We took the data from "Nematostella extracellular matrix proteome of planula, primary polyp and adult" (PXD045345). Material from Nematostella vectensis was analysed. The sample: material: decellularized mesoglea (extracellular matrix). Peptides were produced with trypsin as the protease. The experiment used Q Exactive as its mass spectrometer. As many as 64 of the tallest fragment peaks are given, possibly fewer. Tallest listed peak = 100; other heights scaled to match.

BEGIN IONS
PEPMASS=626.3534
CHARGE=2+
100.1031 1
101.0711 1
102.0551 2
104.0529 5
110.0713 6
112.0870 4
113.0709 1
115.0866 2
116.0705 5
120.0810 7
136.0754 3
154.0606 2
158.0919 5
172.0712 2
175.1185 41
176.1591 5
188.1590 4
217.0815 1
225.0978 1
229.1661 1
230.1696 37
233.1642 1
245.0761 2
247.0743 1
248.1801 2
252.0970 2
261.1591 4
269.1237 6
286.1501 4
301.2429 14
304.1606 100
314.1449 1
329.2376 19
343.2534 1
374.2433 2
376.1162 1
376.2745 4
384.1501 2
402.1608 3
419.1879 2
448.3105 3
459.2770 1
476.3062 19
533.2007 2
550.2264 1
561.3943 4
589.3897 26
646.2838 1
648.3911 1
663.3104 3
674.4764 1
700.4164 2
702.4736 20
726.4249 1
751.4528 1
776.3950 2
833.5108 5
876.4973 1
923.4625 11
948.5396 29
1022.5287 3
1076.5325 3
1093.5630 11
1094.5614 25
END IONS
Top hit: [TMT6plex]-VFLLMDER (confident, 99%)
Modified residues: a TMT 6/10/11-plex tag on the N-terminus
Theoretical neutral mass: 1250.6896 Da
Precursor mass error: +2.1 ppm
Matched intensity: 79%
Cleavages seen: 7 of 7
Precursor neutral mass: 1250.692 Da
Fragment matches: y1 at 175.1185, y2 at 304.1606, y3 at 419.1879, y4 at 550.2264, y5 at 663.3104, y6 at 776.3950, y7 at 923.4625, b1 at 329.2376, b2 at 476.3062, b3 at 589.3897, b4 at 702.4736, b5 at 833.5108, b6 at 948.5396, y1-17 at 158.0919, y2-18 at 286.1501, y3-17 at 402.1608, y4-17 at 533.2007, y5-17 at 646.2838, a1 at 301.2429, a2 at 448.3105, a3 at 561.3943, a4 at 674.4764, internal DE-28 at 217.0815, internal FL-28 at 233.1642, internal DE at 245.0761, internal MD at 247.0743, internal FL at 261.1591, internal FLL at 374.2433, internal MDE at 376.1162, imm(E) at 102.0551, imm(M) at 104.0529, imm(R-17) at 112.0870, imm(F) at 120.0810, intact tag at 230.1696